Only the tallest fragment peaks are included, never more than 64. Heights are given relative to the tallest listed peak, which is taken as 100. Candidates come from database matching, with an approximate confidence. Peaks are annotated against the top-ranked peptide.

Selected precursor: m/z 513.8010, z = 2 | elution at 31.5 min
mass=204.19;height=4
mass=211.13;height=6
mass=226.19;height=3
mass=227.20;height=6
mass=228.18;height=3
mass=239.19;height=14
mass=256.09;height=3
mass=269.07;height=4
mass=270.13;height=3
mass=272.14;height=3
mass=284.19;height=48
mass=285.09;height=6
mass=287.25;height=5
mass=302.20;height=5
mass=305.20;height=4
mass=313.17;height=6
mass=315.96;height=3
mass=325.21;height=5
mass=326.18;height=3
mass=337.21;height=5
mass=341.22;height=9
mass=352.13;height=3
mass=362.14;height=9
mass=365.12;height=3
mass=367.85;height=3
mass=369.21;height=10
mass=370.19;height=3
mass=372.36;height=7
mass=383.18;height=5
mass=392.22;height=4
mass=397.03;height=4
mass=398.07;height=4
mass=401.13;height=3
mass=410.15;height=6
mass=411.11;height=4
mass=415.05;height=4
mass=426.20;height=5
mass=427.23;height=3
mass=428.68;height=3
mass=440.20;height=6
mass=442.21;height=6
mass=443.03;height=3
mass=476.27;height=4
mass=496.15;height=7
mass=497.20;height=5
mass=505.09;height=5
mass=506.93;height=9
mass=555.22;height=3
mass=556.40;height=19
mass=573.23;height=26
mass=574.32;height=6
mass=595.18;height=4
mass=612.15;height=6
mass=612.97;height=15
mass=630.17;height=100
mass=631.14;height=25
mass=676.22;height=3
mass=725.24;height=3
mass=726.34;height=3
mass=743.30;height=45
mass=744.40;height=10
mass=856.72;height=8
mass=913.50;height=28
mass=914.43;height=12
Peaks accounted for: 204.19 y2, 256.09 a3, 284.19 b3, 305.20 y3, 362.14 y4, 369.21 a4, 476.27 y5, 555.22 y6-H2O, 573.23 y6, 574.32 y6 iso1, 630.17 y7, 631.14 y7 iso1, 725.24 y8-H2O, 726.34 y8-NH3, 743.30 y8, 744.40 y8 iso1, 913.50 y10, 914.43 y10 iso1
Candidate: IGLIGPNGTGK (confidence 99%)
Mods: none; Formula: C45H79N13O14; Theoretical neutral mass: 1025.5869 Da; Share of listed intensity explained: 58%; Bond coverage: 8 of 10; Protein: Uncharacterized ABC transporter ATP-binding protein YfmR (yfmR, O06476); Taxon: Bacillus subtilis

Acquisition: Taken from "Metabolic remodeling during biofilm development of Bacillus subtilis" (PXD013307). Species sampled: Bacillus subtilis subsp. subtilis NCIB 3610 = ATCC 6051 = DSM 10. Sample details: strain: NCIB 3610; material: pellicle biofilm cells; time: 28 h. Enzyme used for proteolysis: trypsin. Frag. method: HCD. Fragment masses are of low resolution, good to about 0.5 m/z.